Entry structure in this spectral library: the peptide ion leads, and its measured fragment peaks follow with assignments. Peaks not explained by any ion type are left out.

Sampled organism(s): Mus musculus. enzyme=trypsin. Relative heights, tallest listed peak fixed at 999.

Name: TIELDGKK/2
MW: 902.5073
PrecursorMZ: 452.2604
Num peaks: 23
102.055 13 imm. E
129.102 157 y1-H2O
130.087 26 y1-NH3
147.112 46 y1
186.123 74 internal GK
187.144 999 a2
197.128 25 b2-H2O
215.139 177 b2
225.124 15 internal IE-H2O
243.134 28 internal IE
275.207 23 y2
301.149 41 internal DGK
332.229 116 y3
336.190 21 y6-H2O++
340.151 22 internal ELD-H2O
344.182 25 b3
358.161 10 internal ELD
401.738 17 y7++
447.257 64 y4
560.339 106 y5
671.369 116 y6-H2O
689.381 529 y6
802.464 39 y7
ID confidence: almost certain, 99%

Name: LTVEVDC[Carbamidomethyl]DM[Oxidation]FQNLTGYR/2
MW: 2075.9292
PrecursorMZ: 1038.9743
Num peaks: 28
173.127 219 internal TV-CO
175.119 719 y1
187.143 252 a2
197.129 534 b2-H2O
201.122 486 internal TV
215.138 500 b2
229.118 711 internal VE
296.196 831 b3-H2O
330.165 363 internal TVE
395.203 678 y3
415.253 185 a4
425.237 220 b4-H2O
443.253 677 b4
496.253 972 y4
524.310 187 b5-H2O
609.337 252 y5
723.376 696 y6
851.438 500 y7
998.503 410 y8
1081.543 289 y9-CH4SO
1145.538 249 y9
1196.563 392 y10-CH4SO
1260.554 342 y10
1356.602 398 y11-CH4SO
1420.593 326 y11
1471.632 999 y12-CH4SO
1535.629 806 y12
1634.696 229 y13
ID confidence: almost certain, 99%

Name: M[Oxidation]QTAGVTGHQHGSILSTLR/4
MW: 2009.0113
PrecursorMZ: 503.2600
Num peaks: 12
110.072 310 imm. H
158.092 410 y1-NH3
175.119 849 y1
271.177 165 y2-NH3
276.101 164 b2
288.204 155 y2
389.250 179 y3
476.283 999 y4
589.368 537 y5
703.880 173 y13++
781.927 125 y15++
846.508 163 y8
ID confidence: almost certain, 99%

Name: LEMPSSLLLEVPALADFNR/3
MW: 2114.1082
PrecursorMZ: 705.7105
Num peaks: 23
102.055 91 imm. E
120.081 208 imm. F
141.102 91 internal PA-CO
169.097 179 internal PA
169.133 86 internal VP-CO
175.119 123 y1
197.128 86 internal VP
201.123 75 internal SL
215.139 218 a2
243.134 306 b2
282.182 71 internal PAL
436.230 185 y3
452.236 209 y8++
551.255 85 y4
622.293 214 y5
735.378 191 y6
758.377 119 b7
806.416 178 y7
871.457 169 b8
903.467 999 y8
1002.532 63 y9
1113.589 63 b10
1131.580 69 y10
ID confidence: almost certain, 99%

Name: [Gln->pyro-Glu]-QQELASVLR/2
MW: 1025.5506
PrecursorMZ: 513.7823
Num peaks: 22
102.055 106 imm. E
158.092 46 y1-NH3
159.112 58 internal SV-CO
175.119 235 y1
187.108 57 internal SV
212.103 132 a2
223.071 43 b2-NH3
240.098 665 b2
271.177 76 y2-NH3
288.203 158 y2
341.145 92 a3
352.114 185 b3-NH3
369.140 664 b3
387.270 142 y3
454.228 52 a4
474.303 693 y4
482.223 99 b4
527.331 42 y5-H2O
545.340 999 y5
658.423 286 y6
769.460 60 y7-H2O
787.466 215 y7
ID confidence: almost certain, 99%